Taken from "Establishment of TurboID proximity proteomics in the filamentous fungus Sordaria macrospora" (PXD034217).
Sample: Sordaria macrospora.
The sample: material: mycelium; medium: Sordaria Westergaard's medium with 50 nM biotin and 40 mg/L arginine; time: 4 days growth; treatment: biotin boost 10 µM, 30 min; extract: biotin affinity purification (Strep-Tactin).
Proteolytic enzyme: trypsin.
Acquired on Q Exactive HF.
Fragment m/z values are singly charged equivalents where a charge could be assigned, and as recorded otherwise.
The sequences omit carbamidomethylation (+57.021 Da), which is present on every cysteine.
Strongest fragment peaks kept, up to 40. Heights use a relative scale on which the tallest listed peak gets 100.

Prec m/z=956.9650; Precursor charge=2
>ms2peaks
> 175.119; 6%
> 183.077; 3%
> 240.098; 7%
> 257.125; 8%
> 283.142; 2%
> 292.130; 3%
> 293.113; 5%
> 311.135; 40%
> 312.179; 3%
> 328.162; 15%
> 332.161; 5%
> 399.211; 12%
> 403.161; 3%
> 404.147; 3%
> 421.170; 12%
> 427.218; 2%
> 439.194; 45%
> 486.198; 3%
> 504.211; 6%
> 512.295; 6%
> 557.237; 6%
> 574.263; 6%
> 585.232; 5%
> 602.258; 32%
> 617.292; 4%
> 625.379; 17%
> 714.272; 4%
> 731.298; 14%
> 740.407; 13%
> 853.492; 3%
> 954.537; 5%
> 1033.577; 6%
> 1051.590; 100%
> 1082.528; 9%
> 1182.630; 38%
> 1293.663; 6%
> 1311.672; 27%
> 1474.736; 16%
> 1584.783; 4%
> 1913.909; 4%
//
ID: (-17.03)-QAQQYEMPTIDLLSHR
Match confidence: near certain
Not ruled out: nothing close
PTMs: cyclisation to pyroglutamate on the N-terminus; Calculated mass: 1911.9149 Da; Share of listed intensity explained: 91%; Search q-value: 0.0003; Neutral mass: 1911.915 Da; Order not shown by the fragments: Q1-A2
Peak assignments:
175.119  y1+
183.077  b2+
257.125  QQ internal
283.142  a3+
292.130  QY internal
293.113  YE internal
311.135  b3+
312.179  y2+
328.162  AQQ internal
399.211  y3+
403.161  QYE-H2O internal
421.170  QYE internal
427.218  PTID internal
439.194  b4+
512.295  y4+
574.263  a5+
585.232  b5-NH3+
602.258  b5+
625.379  y5+
714.272  b6-NH3+
731.298  b6+
740.407  y6+
853.492  y7+
954.537  y8+
1033.577  y9-H2O+
1051.590  y9+
1182.630  y10+
1293.663  y11-H2O+
1311.672  y11+
1474.736  y12+
1584.783  y13-H2O+